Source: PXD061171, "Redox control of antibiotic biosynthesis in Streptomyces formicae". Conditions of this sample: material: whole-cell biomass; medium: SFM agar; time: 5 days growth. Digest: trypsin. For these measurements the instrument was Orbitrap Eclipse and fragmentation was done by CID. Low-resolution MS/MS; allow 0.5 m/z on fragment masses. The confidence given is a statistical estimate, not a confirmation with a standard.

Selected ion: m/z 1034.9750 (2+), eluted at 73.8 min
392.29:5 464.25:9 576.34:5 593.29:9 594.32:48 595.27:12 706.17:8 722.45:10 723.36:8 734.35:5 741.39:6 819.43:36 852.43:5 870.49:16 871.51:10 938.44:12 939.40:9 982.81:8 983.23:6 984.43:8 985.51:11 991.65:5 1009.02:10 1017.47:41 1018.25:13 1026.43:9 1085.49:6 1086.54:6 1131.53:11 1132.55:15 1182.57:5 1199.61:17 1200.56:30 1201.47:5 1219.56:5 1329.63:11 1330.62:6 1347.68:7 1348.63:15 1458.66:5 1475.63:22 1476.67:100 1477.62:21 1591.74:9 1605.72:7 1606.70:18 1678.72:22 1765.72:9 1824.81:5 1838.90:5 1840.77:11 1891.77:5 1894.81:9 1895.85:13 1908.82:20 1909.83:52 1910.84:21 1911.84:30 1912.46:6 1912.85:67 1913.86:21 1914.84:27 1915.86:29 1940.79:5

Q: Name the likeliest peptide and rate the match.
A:
1. [TMTpro]-SSDFENFSEEEFAAR	0.99

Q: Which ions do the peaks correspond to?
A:
y4 464.25
y5 +E 593.29
y6 +E 722.45
y8 +SE 938.44
y9 +F 1085.49
y10 +N 1199.61
y12 +FE 1475.63
b1 +[TMTpro]-S 392.29
b3 +SD 594.32
b4 +F 741.39
b5 +E 870.49
b6 +N 984.43
b7 +F 1131.53
b9 +SE 1347.68
b10 +E 1476.67
b11 +E 1605.72
b14 +FAA 1894.81
y10-17 1182.57
b5-18 852.43
b8-18 1200.56
b9-18 1329.63
b3 isotope 595.27
b5 isotope 871.51
y8 isotope 939.40
b10 isotope 1477.62